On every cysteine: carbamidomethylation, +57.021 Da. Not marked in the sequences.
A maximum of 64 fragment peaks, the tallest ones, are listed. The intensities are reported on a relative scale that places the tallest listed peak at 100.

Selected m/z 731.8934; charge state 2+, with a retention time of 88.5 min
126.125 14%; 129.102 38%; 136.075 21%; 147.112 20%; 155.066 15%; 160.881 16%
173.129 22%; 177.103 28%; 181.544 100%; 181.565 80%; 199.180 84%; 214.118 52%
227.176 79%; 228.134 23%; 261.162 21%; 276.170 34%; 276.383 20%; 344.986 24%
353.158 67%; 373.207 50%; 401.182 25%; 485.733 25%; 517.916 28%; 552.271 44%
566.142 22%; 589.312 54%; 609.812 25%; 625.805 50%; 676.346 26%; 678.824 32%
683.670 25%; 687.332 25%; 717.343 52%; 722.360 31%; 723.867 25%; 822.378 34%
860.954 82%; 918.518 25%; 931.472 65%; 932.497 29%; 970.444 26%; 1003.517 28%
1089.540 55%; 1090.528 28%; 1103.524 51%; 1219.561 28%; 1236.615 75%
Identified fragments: y1+ +K (147.112); y3+ +PE (373.207); y6+ +TQD (717.343); y8+ +TL (931.472); y10+ +SA (1089.540); y11+ +F (1236.615); b2+ +LL (227.176); y1-H2O+ (129.102); a2+ (199.180)
Putative peptide: LLFSATLTQDPEK
Assignment confidence: near certain
PTMs: none; Backbone bonds with an ion: 6 of 12; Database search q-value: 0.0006; From protein: ATP-dependent RNA helicase DDX51 (Ddx51, Q6P9R1); Residues the ladder does not order: S4-A5, T6-L7, T8-D10, P11-E12

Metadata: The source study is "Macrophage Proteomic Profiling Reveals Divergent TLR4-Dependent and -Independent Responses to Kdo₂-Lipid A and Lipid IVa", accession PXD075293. The analysed material came from Mus musculus. Immortalized mouse bone-marrow-derived macrophages were stimulated with hexa-acylated Kdo2-lipid A or tetra-acylated lipid IVa extracellularly, by transfection, or by Pam3CSK4 priming followed by transfection (non-canonical inflammasome stimulation), and profiled by label-free proteomics. These runs are a pilot comparing acyloxyacyl hydrolase (AOAH) knockout and wild-type macrophages under double stimulation with Kdo2-lipid A. Sample conditions: strain: immortalized bone-marrow-derived macrophages (iBMDM); material: cells; genotype: wild type; treatment: Pam3CSK4 priming then transfected Kdo2-lipid A (double stimulation); time: 6 h priming then 24 h transfection. Protease for the digest: trypsin. Spectra were recorded on LTQ Orbitrap Elite using HCD fragmentation.